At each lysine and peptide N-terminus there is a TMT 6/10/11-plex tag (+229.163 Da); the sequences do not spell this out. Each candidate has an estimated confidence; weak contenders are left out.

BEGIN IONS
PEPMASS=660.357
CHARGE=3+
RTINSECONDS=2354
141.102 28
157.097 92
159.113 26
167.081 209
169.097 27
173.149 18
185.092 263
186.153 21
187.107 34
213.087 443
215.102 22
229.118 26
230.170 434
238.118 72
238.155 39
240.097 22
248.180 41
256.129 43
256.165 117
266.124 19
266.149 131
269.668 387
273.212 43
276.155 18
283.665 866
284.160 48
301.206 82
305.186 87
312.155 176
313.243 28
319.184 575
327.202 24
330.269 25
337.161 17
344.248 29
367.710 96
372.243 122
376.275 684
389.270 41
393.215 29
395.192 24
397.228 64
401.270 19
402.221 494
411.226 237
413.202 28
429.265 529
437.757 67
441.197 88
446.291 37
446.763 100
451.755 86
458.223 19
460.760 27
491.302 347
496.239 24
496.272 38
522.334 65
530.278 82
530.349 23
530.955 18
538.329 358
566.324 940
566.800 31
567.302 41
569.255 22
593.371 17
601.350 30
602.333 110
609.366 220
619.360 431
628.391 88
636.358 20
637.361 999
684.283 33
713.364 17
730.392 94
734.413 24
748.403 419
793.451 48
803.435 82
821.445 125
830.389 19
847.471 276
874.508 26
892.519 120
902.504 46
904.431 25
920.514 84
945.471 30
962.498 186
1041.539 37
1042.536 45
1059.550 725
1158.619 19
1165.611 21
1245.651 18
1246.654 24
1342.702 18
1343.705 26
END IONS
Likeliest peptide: AAGHAPSVPDVEQDK
Est. probability: 99%
Modifications: only the fixed ones | Chemical formula: C80[13C]8H141N21[15N]2O28 | Calculated monoisotopic mass: 1978.0525 Da | Share of listed intensity explained: 88% | Cleavages seen: 14 of 14 | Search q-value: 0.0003 | Protein match: Decaprenyl diphosphate synthase subunit 2, isoform A (Pdss2, Q9VP87) | Position in protein: 140-154 | Taxon: Drosophila melanogaster | Observed mass: 1978.049 Da | Residues the ladder does not order: none
Identified fragments:
141.102,int. AP-CO
157.097,int. PS-CO
159.113,int. SV-CO
167.081,int. PS-H2O
169.097,int. AP
185.092,int. PS
187.107,int. SV
213.087,int. PD
215.102,int. DV
229.118,int. VE
230.170,cleaved tag
238.118,int. APS-H2O
256.129,int. APS
266.124,int. AGH
266.149,int. PSV-H2O
273.212,a1
283.665,b4++
284.160,int. PSV
301.206,b1
312.155,int. VPD
319.184,b5++
337.161,int. AGHA
344.248,a2
367.710,b6++
372.243,b2
376.275,y1
401.270,a3
402.221,b7-H2O++
411.226,b7++
429.265,b3
441.197,int. PDVE
451.755,b8-H2O++
460.760,b8++
491.302,y2
496.239,int. PSVPD
530.278,y7++
538.329,a4
566.324,b4
566.800,b10++
567.302,b10++ iso1
569.255,int. PDVEQ
601.350,y3-H2O
602.333,y3-NH3
609.366,a5
619.360,y3
637.361,b5
684.283,int. PDVEQD
730.392,y4-H2O
734.413,b6
748.403,y4
793.451,a7
803.435,b7-H2O
821.445,b7
847.471,y5
892.519,a8
902.504,b8-H2O
920.514,b8
945.471,y6-NH3
962.498,y6
1041.539,y7-H2O
1042.536,y7-H2O iso1
1059.550,y7
1158.619,y8
1245.651,y9
1246.654,y9 iso1
1342.702,y10
1343.705,y10 iso1

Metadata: Species of origin: Drosophila melanogaster. Sample details: run type: fraction series; strain: w1118; material: thorax (skeletal muscle), male; mixed conditions: age 1 week and 8 weeks; fraction: 3. Protein digestion was performed with trypsin. Fragmentation: HCD; instrument: Orbitrap Fusion.